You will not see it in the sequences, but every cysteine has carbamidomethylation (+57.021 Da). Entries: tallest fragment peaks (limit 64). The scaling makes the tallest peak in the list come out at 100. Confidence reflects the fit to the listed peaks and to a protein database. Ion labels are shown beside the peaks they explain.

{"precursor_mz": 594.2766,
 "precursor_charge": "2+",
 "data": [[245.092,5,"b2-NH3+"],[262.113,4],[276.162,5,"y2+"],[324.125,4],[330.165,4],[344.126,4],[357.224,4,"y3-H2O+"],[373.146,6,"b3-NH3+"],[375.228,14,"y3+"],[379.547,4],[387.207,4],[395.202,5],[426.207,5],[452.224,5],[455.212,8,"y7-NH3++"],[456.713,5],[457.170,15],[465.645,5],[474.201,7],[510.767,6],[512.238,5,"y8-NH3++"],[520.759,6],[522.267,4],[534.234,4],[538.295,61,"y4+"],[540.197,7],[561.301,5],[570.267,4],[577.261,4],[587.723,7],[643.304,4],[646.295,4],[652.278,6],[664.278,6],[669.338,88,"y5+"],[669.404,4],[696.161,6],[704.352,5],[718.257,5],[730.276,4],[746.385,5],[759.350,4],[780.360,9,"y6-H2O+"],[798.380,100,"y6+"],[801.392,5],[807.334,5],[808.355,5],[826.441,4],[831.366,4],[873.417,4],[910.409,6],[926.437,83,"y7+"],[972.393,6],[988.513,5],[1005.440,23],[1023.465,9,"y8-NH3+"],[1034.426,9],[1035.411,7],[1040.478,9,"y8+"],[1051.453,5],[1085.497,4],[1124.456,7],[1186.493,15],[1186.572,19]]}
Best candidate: FNQEMYVTR
Match confidence: 0.99
Modified residues: none | Formula: C52H78N14O16S | Monoisotopic mass: 1186.5441 Da | Matched intensity: 57% | Backbone bonds with an ion: 7 of 8 | Source protein: Tektin-like protein 1 (Tektl1, Q9D4K7) | Measured neutral mass: 1186.539 Da

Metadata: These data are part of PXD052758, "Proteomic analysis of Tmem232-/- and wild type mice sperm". Sample origin: Mus musculus. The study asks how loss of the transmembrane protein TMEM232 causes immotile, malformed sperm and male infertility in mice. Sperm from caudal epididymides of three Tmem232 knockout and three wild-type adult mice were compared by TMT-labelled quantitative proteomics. Experimental condition: material: sperm from caudal epididymis; time: 8 weeks old; multiplexed genotypes: Tmem232 knockout and wild type. Protein cleavage by trypsin. Acquired on timsTOF Pro. Multiply charged fragments may be listed at their singly charged m/z, since the data were charge-deconvoluted.